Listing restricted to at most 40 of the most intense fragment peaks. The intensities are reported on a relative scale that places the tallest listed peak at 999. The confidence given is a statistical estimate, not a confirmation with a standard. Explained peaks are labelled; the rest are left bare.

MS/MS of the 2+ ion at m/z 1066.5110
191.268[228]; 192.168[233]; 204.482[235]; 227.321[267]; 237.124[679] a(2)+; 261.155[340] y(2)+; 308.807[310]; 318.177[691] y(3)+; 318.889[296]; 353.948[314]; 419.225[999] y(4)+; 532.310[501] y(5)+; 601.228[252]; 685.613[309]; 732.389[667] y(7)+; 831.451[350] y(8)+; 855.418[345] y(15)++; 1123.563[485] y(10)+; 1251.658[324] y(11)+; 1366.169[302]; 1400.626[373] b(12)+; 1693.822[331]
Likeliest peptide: TYGTNNTEKYEVAELTGNK - very high
Formula: C91H142N24O35 | Precursor error: +0.2 ppm | Share of listed intensity explained: 65% | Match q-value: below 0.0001 | Organism: Flavobacterium johnsoniae | Neutral mass: 2131.007 Da | Order not fixed by the main ion series: T1-T4, N5-E8, Y10-E11, A13-E14, N18-K19

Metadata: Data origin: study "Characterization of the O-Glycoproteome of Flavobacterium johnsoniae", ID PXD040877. Sample origin: Flavobacterium johnsoniae UW101. Sample details: strain: UW101; extract: SDS-PAGE gel bands, trypsin digest. Digestion protease: trypsin. Note that the instrument was Orbitrap Fusion Lumos.